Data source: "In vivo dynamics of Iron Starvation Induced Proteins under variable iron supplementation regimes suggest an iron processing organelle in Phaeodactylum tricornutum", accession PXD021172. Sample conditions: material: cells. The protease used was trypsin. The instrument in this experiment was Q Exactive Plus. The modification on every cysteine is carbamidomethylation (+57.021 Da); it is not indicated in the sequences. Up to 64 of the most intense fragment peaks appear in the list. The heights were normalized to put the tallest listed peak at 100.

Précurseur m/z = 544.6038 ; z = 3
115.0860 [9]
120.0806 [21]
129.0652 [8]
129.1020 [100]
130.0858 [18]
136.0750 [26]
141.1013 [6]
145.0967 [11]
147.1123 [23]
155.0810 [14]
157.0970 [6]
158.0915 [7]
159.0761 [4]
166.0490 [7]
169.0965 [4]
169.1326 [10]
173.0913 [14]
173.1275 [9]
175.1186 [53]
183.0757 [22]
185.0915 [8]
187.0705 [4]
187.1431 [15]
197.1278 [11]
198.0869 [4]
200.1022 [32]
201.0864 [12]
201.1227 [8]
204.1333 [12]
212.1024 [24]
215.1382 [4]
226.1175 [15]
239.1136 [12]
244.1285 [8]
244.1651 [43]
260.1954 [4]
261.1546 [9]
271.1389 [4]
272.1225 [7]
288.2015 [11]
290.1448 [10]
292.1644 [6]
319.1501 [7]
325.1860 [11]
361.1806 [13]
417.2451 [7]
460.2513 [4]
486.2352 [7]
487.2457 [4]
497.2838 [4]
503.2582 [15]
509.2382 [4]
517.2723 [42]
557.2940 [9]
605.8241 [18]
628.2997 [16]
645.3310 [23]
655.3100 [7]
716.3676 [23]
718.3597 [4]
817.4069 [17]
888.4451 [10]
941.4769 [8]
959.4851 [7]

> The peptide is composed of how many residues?
It contains 17 residues.

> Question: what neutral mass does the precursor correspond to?
First m/z − 1.00728, then × 3: 1630.790 Da.

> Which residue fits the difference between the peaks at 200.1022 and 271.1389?
That is a gap of 71.0367, so it matches alanine (A) (residue mass 71.0371).

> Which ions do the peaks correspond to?
175.12  y1 +R
290.14  y2 +D
361.18  y3 +A
460.25  y4 +V
517.27  y5 +G
645.33  y6 +Q
716.37  y7 +A
817.41  y8 +T
888.45  y9 +A
959.49  y10 +A
200.10  b2 +AQ
271.14  b3 +A
158.09  y1-NH3
628.30  y6-NH3
941.48  y10-H2O
183.08  b2-NH3
655.31  b7-H2O
226.12  int TAA-H2O
244.13  int TAA
272.12  int AEA

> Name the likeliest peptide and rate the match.
AQAEATTAATAQGVADR
Match probability: 0.99
Competing matches: none

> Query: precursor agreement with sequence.
Taking 544.6043 as the calculated m/z, the error equals -0.9 ppm.

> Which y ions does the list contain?
y1, y2, y3, y4, y5, y6, y7, y8, y9 and y10.